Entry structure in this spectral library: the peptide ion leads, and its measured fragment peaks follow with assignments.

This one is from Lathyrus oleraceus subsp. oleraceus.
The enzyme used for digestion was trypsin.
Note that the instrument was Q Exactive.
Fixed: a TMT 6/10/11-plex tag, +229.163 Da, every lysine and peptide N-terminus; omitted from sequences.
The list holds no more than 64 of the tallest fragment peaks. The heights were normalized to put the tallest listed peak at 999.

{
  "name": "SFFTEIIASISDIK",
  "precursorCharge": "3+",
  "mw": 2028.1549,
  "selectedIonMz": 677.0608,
  "mz_values": [110.072, 120.081, 136.076, 155.118, 173.129, 173.149, 186.153, 199.180, 201.124, 211.144, 213.087, 230.170, 245.128, 248.181, 253.247, 254.150, 255.251, 257.261, 259.270, 317.202, 375.271, 376.275, 433.296, 436.275, 444.266, 450.269, 464.272, 471.066, 488.359, 489.360, 543.346, 557.347, 583.344, 603.762, 604.387, 611.337, 614.373, 663.420, 684.392, 691.419, 694.376, 712.388, 797.404, 804.503, 813.433, 823.420, 841.430, 891.536, 926.510, 930.964, 936.508, 954.513, 962.573, 1013.647, 1067.591, 1084.680, 1122.589, 1208.653, 1240.396, 1357.619, 1400.500, 1409.397, 1755.401, 1967.474],
  "intensity_values": [16, 57, 15, 14, 74, 18, 16, 15, 38, 13, 15, 172, 15, 17, 366, 36, 284, 141, 94, 42, 13, 337, 13, 26, 22, 13, 99, 15, 16, 344, 18, 13, 31, 16, 130, 160, 24, 18, 28, 313, 198, 161, 28, 34, 165, 149, 999, 64, 30, 18, 23, 345, 23, 29, 26, 71, 21, 29, 20, 26, 20, 23, 24, 28],
  "ion": ["", "imm(F)", "", "", "internal SI-CO", "", "", "", "internal SI", "", "", "cleaved tag", "", "", "", "", "", "", "", "b1", "", "y1", "", "a2", "", "", "b2", "", "", "y2", "", "", "a3", "", "y3", "b3", "", "", "a4", "y4", "b4-H2O", "b4", "", "y5", "a5", "b5-H2O", "b5", "y6", "", "", "b6-H2O", "b6", "y7", "", "b7", "", "", "", "", "", "", "", "", ""]
}
Estimated probability: 0.99

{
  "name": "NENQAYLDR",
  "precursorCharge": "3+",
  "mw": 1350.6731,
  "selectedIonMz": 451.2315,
  "mz_values": [110.060, 110.072, 112.087, 115.087, 116.071, 119.049, 136.076, 158.056, 158.092, 175.119, 181.061, 207.113, 226.082, 229.118, 230.170, 235.108, 247.197, 249.160, 252.098, 253.253, 255.108, 255.260, 257.257, 259.187, 259.264, 271.643, 273.119, 285.148, 290.146, 304.155, 316.218, 337.114, 344.213, 351.312, 376.276, 382.229, 386.203, 403.230, 445.261, 455.244, 473.256, 481.275, 490.283, 507.239, 524.268, 542.277, 549.267, 552.262, 559.304, 566.293, 569.288, 570.271, 587.298, 590.276, 604.325, 637.330, 663.293, 681.304, 687.362, 698.331, 715.357, 741.372, 748.360, 960.540],
  "intensity_values": [79, 79, 52, 51, 102, 55, 741, 101, 176, 933, 53, 129, 209, 82, 420, 82, 53, 227, 48, 191, 45, 296, 322, 40, 337, 64, 277, 77, 213, 41, 206, 56, 999, 54, 60, 53, 117, 511, 376, 96, 930, 159, 62, 200, 152, 63, 59, 383, 130, 813, 63, 89, 678, 264, 221, 297, 75, 49, 114, 158, 210, 84, 61, 52],
  "ion": ["", "", "imm(R-NH3)", "", "", "", "imm(Y)", "", "y1-NH3", "y1", "", "internal AY-CO", "", "internal LD", "cleaved tag", "internal AY", "", "", "", "", "", "", "", "", "", "", "y2-NH3", "", "y2", "", "a1", "", "b1", "", "", "", "y3-NH3", "y3", "a2", "b2-H2O", "b2", "", "", "", "", "", "y4-NH3", "", "a3", "y4", "b3-H2O", "b3-NH3", "b3", "", "", "y5", "", "", "a4", "b4-NH3", "b4", "", "y6-NH3", ""]
}
Estimated probability: 0.99

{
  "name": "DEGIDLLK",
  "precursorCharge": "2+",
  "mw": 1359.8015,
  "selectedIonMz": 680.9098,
  "mz_values": [110.071, 120.081, 136.076, 155.125, 173.149, 175.119, 175.156, 184.097, 186.153, 188.160, 195.076, 197.129, 201.123, 213.087, 215.139, 223.155, 227.066, 227.102, 230.170, 240.098, 241.082, 247.196, 248.181, 253.247, 255.255, 257.262, 259.093, 259.266, 273.212, 345.197, 351.311, 352.112, 376.275, 397.171, 399.224, 446.245, 474.240, 487.272, 489.360, 531.261, 602.443, 616.351, 644.346, 661.372, 717.470, 741.359, 759.371, 830.552, 844.464, 864.605, 872.456, 887.576, 985.540, 1003.556, 1016.614, 1046.907, 1131.650, 1176.800, 1202.679, 1203.680, 1205.691, 1342.793, 1360.807, 1400.874],
  "intensity_values": [73, 15, 50, 18, 39, 39, 22, 20, 42, 29, 17, 19, 17, 16, 17, 19, 17, 17, 451, 25, 48, 18, 22, 903, 999, 679, 26, 573, 70, 228, 36, 18, 349, 15, 16, 83, 145, 17, 132, 157, 234, 111, 69, 20, 118, 20, 665, 19, 26, 17, 181, 61, 66, 29, 59, 18, 50, 21, 25, 139, 138, 58, 549, 18],
  "ion": ["", "", "", "", "", "", "", "", "", "", "", "", "", "", "", "", "", "", "cleaved tag", "", "", "", "", "", "", "", "", "", "", "b1", "", "", "y1", "", "internal GIDL", "a2", "b2", "", "y2", "b3", "y3", "a4", "b4", "", "y4", "b5-H2O", "b5", "y5", "a6", "", "b6", "y6", "b7", "", "y7", "", "", "", "", "", "", "", "prec", ""]
}
Estimated probability: 0.99

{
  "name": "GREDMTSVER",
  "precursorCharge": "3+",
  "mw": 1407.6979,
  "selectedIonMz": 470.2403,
  "mz_values": [112.087, 115.087, 116.071, 154.061, 158.092, 159.113, 175.119, 201.139, 226.118, 227.103, 230.170, 252.098, 253.248, 255.252, 257.263, 259.267, 269.124, 286.671, 287.135, 287.192, 302.116, 304.161, 304.217, 401.271, 403.229, 409.705, 426.266, 443.292, 467.735, 489.748, 490.262, 527.313, 544.340, 555.309, 590.345, 591.310, 598.350, 615.376, 624.865, 625.364, 670.335, 687.367, 722.350, 801.378, 837.376, 891.455, 901.440, 919.451, 944.450, 962.455, 988.474, 1006.481, 1049.589, 1065.478, 1077.555, 1092.591, 1098.609, 1236.561, 1250.724, 1251.579, 1254.589, 1406.843, 1407.846, 1408.703],
  "intensity_values": [107, 90, 125, 52, 125, 96, 627, 45, 50, 55, 234, 49, 999, 857, 562, 531, 141, 60, 123, 66, 45, 93, 70, 64, 97, 56, 120, 158, 74, 199, 282, 51, 319, 146, 56, 268, 46, 367, 57, 116, 482, 942, 256, 61, 55, 109, 75, 110, 44, 101, 187, 278, 74, 67, 172, 72, 61, 68, 242, 74, 181, 121, 150, 340],
  "ion": ["imm(R-NH3)", "", "", "", "y1-NH3", "", "y1", "", "", "", "cleaved tag", "", "", "", "", "", "", "b3++", "y2-NH3", "b1", "", "y2", "", "", "y3", "b5++", "b2-NH3", "b2", "", "", "y4", "", "a3", "b3-NH3", "", "y5", "", "", "", "", "b4-NH3", "b4", "y6", "b5-NH3", "y7", "a6", "b6-H2O", "b6", "", "", "b7-H2O", "b7", "", "", "", "", "", "", "", "", "", "", "", "prec"]
}
Estimated probability: 0.99

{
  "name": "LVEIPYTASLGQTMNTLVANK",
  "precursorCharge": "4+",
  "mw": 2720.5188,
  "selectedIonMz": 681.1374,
  "mz_values": [120.081, 136.075, 173.092, 173.129, 185.165, 186.087, 198.087, 201.123, 212.103, 216.098, 226.119, 230.170, 233.128, 242.113, 253.249, 255.251, 257.260, 259.268, 261.123, 269.124, 270.108, 287.135, 315.259, 318.144, 329.128, 343.254, 344.160, 347.138, 362.171, 376.275, 414.327, 433.297, 442.322, 473.292, 490.319, 502.231, 543.371, 544.329, 548.324, 561.356, 571.365, 643.395, 656.454, 660.423, 684.449, 773.508, 781.502, 874.556, 908.573, 916.571, 944.565, 988.600, 1009.620, 1027.603, 1045.615, 1070.644, 1094.707, 1098.640, 1185.675, 1203.675, 1241.777, 1269.776, 1382.860, 1607.963],
  "intensity_values": [37, 40, 19, 29, 21, 45, 31, 21, 18, 45, 20, 274, 88, 46, 256, 195, 126, 87, 49, 36, 19, 38, 41, 22, 25, 118, 185, 31, 52, 167, 21, 56, 136, 45, 266, 25, 74, 27, 67, 478, 872, 21, 113, 296, 999, 74, 81, 36, 22, 26, 128, 34, 46, 47, 49, 21, 23, 38, 78, 19, 38, 168, 135, 36],
  "ion": ["", "imm(Y)", "internal TA", "internal SL-CO", "", "internal GQ", "internal NT-H2O", "internal SL", "", "internal NT", "", "cleaved tag", "internal PY-CO", "", "", "", "", "", "internal PY", "internal GQT-H2O", "", "internal GQT", "a1", "", "internal TMN-H2O", "b1", "internal PYT-H2O", "internal TMN", "internal PYT", "y1", "a2", "", "b2", "y2-NH3", "y2", "", "a3", "y3-NH3", "", "y3", "b3", "y4-NH3", "a4", "y4", "b4", "y5", "b5", "y6", "", "a6", "b6", "y7", "", "b7-H2O", "b7", "", "", "b8-H2O", "b9-H2O", "b9", "", "", "", ""]
}
Estimated probability: 0.99